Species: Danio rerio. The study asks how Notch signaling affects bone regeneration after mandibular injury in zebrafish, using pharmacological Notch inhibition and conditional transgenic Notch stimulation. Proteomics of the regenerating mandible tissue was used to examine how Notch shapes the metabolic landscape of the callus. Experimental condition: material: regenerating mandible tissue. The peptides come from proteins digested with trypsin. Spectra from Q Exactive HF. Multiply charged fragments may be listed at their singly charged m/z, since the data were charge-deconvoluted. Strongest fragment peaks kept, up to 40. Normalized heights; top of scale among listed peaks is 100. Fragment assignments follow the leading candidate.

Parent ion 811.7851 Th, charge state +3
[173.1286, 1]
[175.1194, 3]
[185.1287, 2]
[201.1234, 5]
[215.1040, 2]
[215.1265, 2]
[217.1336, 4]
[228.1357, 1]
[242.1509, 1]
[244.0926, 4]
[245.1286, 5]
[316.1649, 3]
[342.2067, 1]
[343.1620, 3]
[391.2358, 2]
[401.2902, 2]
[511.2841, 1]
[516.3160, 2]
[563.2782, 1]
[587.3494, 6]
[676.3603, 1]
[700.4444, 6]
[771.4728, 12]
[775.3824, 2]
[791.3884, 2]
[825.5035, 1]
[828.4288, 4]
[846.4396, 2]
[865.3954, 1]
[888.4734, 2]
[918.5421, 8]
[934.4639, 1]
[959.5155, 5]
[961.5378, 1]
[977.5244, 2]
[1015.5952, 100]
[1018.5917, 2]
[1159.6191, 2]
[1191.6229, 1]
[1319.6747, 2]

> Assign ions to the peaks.
y(1) at 175.1194; y(3) at 401.2902; y(4) at 516.3160; y(5) at 587.3494; y(6) at 700.4444; y(7) at 771.4728; y(8) at 918.5421; y(9) at 1015.5952; b(2) at 185.1287; b(3) at 242.1509; b(7) at 676.3603; b(10) at 977.5244; b(12) at 1191.6229; b(13) at 1319.6747; y(6)-NH3++ at 342.2067; b(6)-H2O at 511.2841; b(9)-H2O at 846.4396; b(10)-H2O at 959.5155; int SI-CO at 173.1286; int SI at 201.1234; int VD at 215.1040; int PF-CO at 217.1336; int QV at 228.1357; int DQ at 244.0926; int PF at 245.1286; int PFA at 316.1649; int VDQ at 343.1620

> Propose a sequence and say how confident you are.
AIGSSIFSTIVDQVPFAIADLLR [99%]